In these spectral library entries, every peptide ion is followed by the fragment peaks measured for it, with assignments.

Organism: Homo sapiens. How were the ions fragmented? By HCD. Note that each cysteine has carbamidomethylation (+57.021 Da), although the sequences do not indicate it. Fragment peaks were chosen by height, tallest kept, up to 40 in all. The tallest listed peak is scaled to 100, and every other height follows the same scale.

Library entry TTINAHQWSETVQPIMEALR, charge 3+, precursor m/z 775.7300
129.102 3
130.065 2
130.086 2
136.076 6
173.129 9 internal-TV-28
175.119 7 y(1)
183.150 6
185.093 3 b(2)-18
201.124 3 internal-TV
203.103 7 b(2)
300.119 3
359.240 8 y(3)
415.235 10 y(7)^2
470.261 12 y(8)-18^2
488.283 6 y(4)
511.246 2 b(9)-18^2
576.268 2 b(10)-17^2
612.297 2
617.288 5
619.323 17 y(5)
626.289 16 b(11)-18^2
635.293 5 b(11)^2
635.797 5 b(11)^2+i
638.338 4
732.404 11 y(6)
757.390 2
766.382 7 b(7)
829.460 100 y(7)
940.487 13 y(8)-17
952.469 8 b(8)
957.523 28 y(8)
958.512 11
1039.509 6 b(9)
1049.477 5
1150.530 2 b(10)-18
1168.540 6 b(10)
1251.586 10 b(11)-18
1269.583 6 b(11)
1350.652 3 b(12)-18
1351.644 3 b(12)-17
Assignment confidence: 0.99

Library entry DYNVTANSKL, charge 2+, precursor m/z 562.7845
120.081 16
129.103 23
136.076 17 immonium Y
145.061 6
146.060 6
147.113 8
159.077 8
159.113 5
175.119 8
186.124 13 internal-NV-28
187.072 13
214.119 6 internal-NV
215.140 10
216.134 9 internal-SK
233.093 5
251.103 100 a(2)
260.197 11 y(2)
278.114 5 internal-YN
279.098 26 b(2)
313.150 5
347.229 8 y(3)
374.167 6 internal-TANS
393.141 24 b(3)
461.273 9 y(4)
532.310 13 y(5)
626.364 7
627.277 5
633.358 38 y(6)
662.370 5
663.372 9
732.425 12 y(7)
767.325 6
792.412 9
812.429 9
829.449 7 y(8)-17
846.469 20 y(8)
848.439 4
849.436 10
913.474 6
941.470 36
Assignment confidence: 0.99

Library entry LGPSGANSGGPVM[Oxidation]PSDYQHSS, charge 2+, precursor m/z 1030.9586
110.073 10 immonium H
330.143 29 y(3)
455.262 11 a(6)
465.250 5 b(6)-18
483.259 13 b(6)
580.279 13 b(7)-17
591.246 10 internal-PSDYQ
621.268 14 y(5)
684.335 5 b(8)
781.357 14 b(10)-17
798.381 12 b(10)
815.345 5
902.365 8 y(8)-18
913.907 8 y(19)-64^2
920.382 100 y(8)
934.393 11
936.386 13
937.912 5
945.909 26 y(19)^2
971.441 9
974.419 9 y(20)^2
977.480 11 b(12)-17
994.500 20 b(12)
998.959 15 precursor-64^2
999.443 15
1003.422 5 y(9)-64
1021.952 12 precursor-18^2
1022.953 20
1047.602 27
1067.410 25 y(9)
1077.527 9
1124.521 8 b(13)-17
1125.543 11
1141.536 13 b(13)
1263.541 17 y(11)
1313.587 9 y(13)-64
1377.586 20 y(13)
1464.626 14 y(14)
1578.655 9 y(15)
1579.663 12 y(15)+i
Assignment confidence: 0.99

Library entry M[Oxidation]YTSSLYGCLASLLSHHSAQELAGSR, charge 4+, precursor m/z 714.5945
101.071 14 immonium Q
110.072 34 immonium H
120.081 73
129.102 18
133.043 24 immonium C(cam)
136.076 100 immonium Y
143.118 15
147.113 18
157.133 16 internal-LA-28
159.092 16
173.128 22 internal-SL-28
175.119 19 y(1)
185.128 24 internal-LA
199.180 12
201.123 30 internal-SL
212.103 14
215.139 23 internal-EL-28
219.114 16
227.101 13
233.165 19
243.133 13 internal-EL
254.150 18
283.111 29 a(2)
311.106 21 b(2)
528.264 14 y(10)^2
596.791 12 y(11)^2
640.311 13 y(12)^2
696.854 16 y(13)^2
753.393 13 y(14)^2
796.320 12
796.911 34 y(15)^2
831.427 17 y(8)
832.430 46 y(16)^2
888.973 15 y(17)^2
915.562 12
918.462 41 y(9)
997.498 23 y(19)^2
1055.523 41 y(10)
1169.599 13
1279.618 14 y(12)
Assignment confidence: 0.99